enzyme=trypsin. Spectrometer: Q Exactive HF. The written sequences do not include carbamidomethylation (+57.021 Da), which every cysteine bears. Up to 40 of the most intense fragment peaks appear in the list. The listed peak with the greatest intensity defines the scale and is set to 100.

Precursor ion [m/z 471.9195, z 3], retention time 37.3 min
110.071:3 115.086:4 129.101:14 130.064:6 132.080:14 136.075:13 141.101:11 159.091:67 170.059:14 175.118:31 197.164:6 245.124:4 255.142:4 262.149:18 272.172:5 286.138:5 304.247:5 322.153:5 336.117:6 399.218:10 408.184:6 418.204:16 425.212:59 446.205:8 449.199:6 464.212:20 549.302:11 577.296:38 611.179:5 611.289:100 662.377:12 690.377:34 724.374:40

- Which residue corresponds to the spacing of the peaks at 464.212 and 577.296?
  Between the peaks lies a gap of 113.084, matching leucine or isoleucine (L/I), for which the residue mass is 113.084.

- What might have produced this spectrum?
  KYGDILIWYSR
Assignment confidence: highly likely, 90%
Not ruled out: none

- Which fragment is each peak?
  611.29 → y4
159.09 → Imm-W
425.21 → y3
724.37 → y5
577.30 → b5
690.38 → b6
175.12 → y1
464.21 → b4
262.15 → y2
136.08 → Imm-Y
549.30 → a5
399.22 → int. GDIL
446.21 → b4-H2O
336.12 → int. YGD
408.18 → y3-NH3
449.20 → int. YGDI
286.14 → int. GDI
245.12 → y2-NH3

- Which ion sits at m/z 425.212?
  m/z 425.212 is y3: the last 3 residues (YSR), charge 1+.

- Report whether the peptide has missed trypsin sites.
  1, namely after K1.

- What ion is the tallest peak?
  The ion y4 accounts for m/z 611.289: the last 4 residues (WYSR), charge 1+.